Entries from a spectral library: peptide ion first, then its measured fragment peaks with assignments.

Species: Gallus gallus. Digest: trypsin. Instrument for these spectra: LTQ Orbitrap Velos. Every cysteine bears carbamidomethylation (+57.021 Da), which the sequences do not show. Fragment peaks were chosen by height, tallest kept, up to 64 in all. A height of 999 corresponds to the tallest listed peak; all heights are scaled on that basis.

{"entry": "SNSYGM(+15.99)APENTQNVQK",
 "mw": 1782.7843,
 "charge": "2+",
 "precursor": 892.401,
 "mz_values": [102.056, 129.102, 130.086, 147.113, 202.083, 234.145, 257.161, 258.145, 261.087, 271.105, 275.172, 289.114, 318.108, 374.239, 422.224, 447.153, 488.283, 563.763, 616.340, 639.210, 663.270, 710.248, 831.431, 1040.495, 1057.527, 1124.520, 1128.564, 1268.619, 1276.584, 1332.622, 1336.589, 1336.601, 1337.573, 1361.517, 1719.776, 1765.739, 1782.740],
 "intensity_values": [17, 32, 18, 43, 42, 15, 10, 20, 15, 40, 25, 51, 34, 12, 26, 11, 26, 13, 12, 14, 18, 17, 25, 23, 370, 35, 120, 14, 16, 86, 11, 146, 12, 25, 24, 63, 999],
 "ion": ["Imm-E", "y1-H2O", "y1-NH3", "y1", "b2", "", "y2-H2O", "y2-NH3", "", "b3-H2O", "y2", "b3", "", "y3", "", "", "y4", "", "y5", "b6-NH3", "b7-CH4SO", "b7-NH3", "y7", "y9-NH3", "y9", "", "y10", "y12-CH4SO", "", "y12", "", "", "", "", "", "", ""]}
Confidence: 99%

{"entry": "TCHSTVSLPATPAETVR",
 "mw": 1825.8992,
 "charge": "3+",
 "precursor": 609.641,
 "mz_values": [102.055, 110.072, 120.081, 129.102, 133.043, 136.076, 141.102, 147.113, 169.097, 173.129, 175.119, 183.149, 201.124, 211.144, 215.139, 226.155, 239.095, 243.133, 270.145, 355.070, 373.223, 375.235, 399.145, 458.235, 504.278, 569.211, 575.316, 587.302, 618.358, 654.401, 668.280, 672.367, 686.290, 689.393, 716.342, 741.353, 751.318, 755.310, 755.405, 773.417, 773.431, 782.494, 815.409, 826.445, 838.405, 844.457, 858.414, 868.396, 879.545, 886.407, 889.512, 923.496, 941.506, 945.497, 975.442, 983.460, 992.632, 1048.542, 1200.570, 1218.581, 1457.806, 1604.889, 1701.951, 1830.022],
 "intensity_values": [43, 72, 72, 204, 30, 50, 92, 42, 189, 52, 104, 44, 36, 38, 40, 39, 31, 35, 157, 135, 33, 58, 33, 51, 47, 32, 104, 96, 46, 45, 69, 999, 86, 97, 69, 238, 32, 177, 98, 53, 152, 55, 48, 32, 664, 143, 37, 204, 59, 151, 32, 240, 520, 32, 99, 33, 150, 93, 84, 860, 118, 32, 44, 180],
 "ion": ["Imm-E", "Imm-H", "", "", "Imm-C(cam)", "", "internal PA-CO", "", "internal PA", "internal TV-CO", "y1", "internal LP-CO", "internal TV", "internal LP", "", "", "", "", "internal PAT", "", "", "y3", "b3", "", "y4", "b5-H2O", "y5", "", "", "", "b6-H2O", "y6", "b6", "", "", "", "", "b7-H2O", "y7-H2O", "y7", "", "", "", "y8-H2O", "", "y8", "a8", "b8-H2O", "", "b8", "", "y9-H2O", "y9", "", "", "b9", "", "", "", "", "", "", "", ""]}
Confidence: 99%

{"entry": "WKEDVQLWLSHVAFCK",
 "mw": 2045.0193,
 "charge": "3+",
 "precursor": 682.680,
 "mz_values": [101.072, 102.056, 104.053, 110.072, 120.081, 129.066, 129.102, 130.065, 130.087, 133.043, 136.076, 143.118, 147.113, 157.134, 159.092, 170.060, 171.112, 171.150, 173.128, 175.119, 185.128, 185.165, 187.144, 191.118, 197.129, 199.144, 199.181, 201.124, 215.139, 219.113, 228.135, 229.118, 242.150, 270.160, 298.155, 307.145, 343.161, 525.249, 621.328, 624.319, 701.397, 760.412, 761.399, 832.438, 848.409, 866.435, 868.416, 899.456, 903.478, 961.504, 962.490, 1016.518, 1147.576, 1148.564, 1305.659, 1350.736, 1473.728, 1491.734, 1601.802, 1713.848, 1859.928, 1859.947, 2000.994, 2046.021],
 "intensity_values": [327, 217, 172, 340, 999, 88, 814, 132, 120, 132, 496, 194, 269, 280, 679, 218, 135, 113, 155, 240, 186, 104, 100, 217, 121, 126, 153, 199, 123, 263, 149, 90, 87, 105, 350, 135, 85, 145, 92, 178, 192, 92, 143, 284, 285, 293, 201, 185, 205, 91, 151, 260, 182, 240, 86, 148, 161, 113, 302, 112, 142, 107, 119, 815],
 "ion": ["Imm-Q", "Imm-E", "", "Imm-H", "Imm-F", "", "y1-H2O", "", "y1-NH3", "Imm-C(cam)", "", "", "y1", "", "Imm-W", "", "", "", "", "", "", "", "", "", "", "", "", "", "", "", "", "", "", "", "b2-NH3", "y2", "internal DVQ", "y4", "", "y5", "", "", "b12++", "", "y7", "y14++", "", "b7", "", "y8", "", "", "y9", "", "", "", "", "", "", "y14-H2O", "", "y15", "", "parent"]}
Confidence: 99%

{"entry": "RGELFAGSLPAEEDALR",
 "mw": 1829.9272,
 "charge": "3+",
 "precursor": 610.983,
 "mz_values": [120.081, 127.087, 129.102, 136.076, 141.102, 143.118, 147.113, 169.097, 171.113, 173.129, 175.090, 175.119, 187.144, 197.129, 198.087, 199.108, 201.124, 203.085, 242.150, 327.129, 355.069, 359.240, 395.230, 456.256, 474.268, 494.297, 517.289, 603.321, 630.376, 646.355, 647.358, 657.357, 658.358, 664.357, 665.371, 674.362, 675.347, 717.390, 731.382, 732.355, 772.404, 790.423, 793.438, 800.404, 803.389, 818.416, 864.465, 900.443, 903.505, 907.431, 931.501, 935.510, 952.487, 970.499, 977.546, 978.546, 1013.528, 1020.515, 1022.544, 1069.574, 1119.596, 1158.663, 1202.632, 1220.642],
 "intensity_values": [104, 29, 57, 61, 55, 42, 35, 59, 74, 32, 30, 66, 60, 29, 31, 60, 33, 46, 88, 43, 121, 52, 28, 41, 40, 34, 72, 183, 63, 27, 39, 72, 88, 30, 378, 77, 90, 93, 72, 123, 33, 53, 104, 299, 159, 258, 240, 999, 180, 33, 206, 73, 43, 27, 28, 38, 28, 27, 143, 33, 97, 60, 43, 161],
 "ion": ["Imm-F", "", "", "", "internal PA-CO", "", "", "internal PA", "", "internal SL-CO", "", "y1", "", "", "", "", "internal SL", "", "", "", "", "y3", "", "b4", "y4", "", "", "b5", "", "", "", "", "", "", "", "b6", "", "", "b7", "y6", "", "a8", "", "b8-H2O", "y7", "b8", "", "y8", "a9", "", "b9", "", "", "", "", "", "y9", "", "", "", "", "", "", ""]}
Confidence: 99%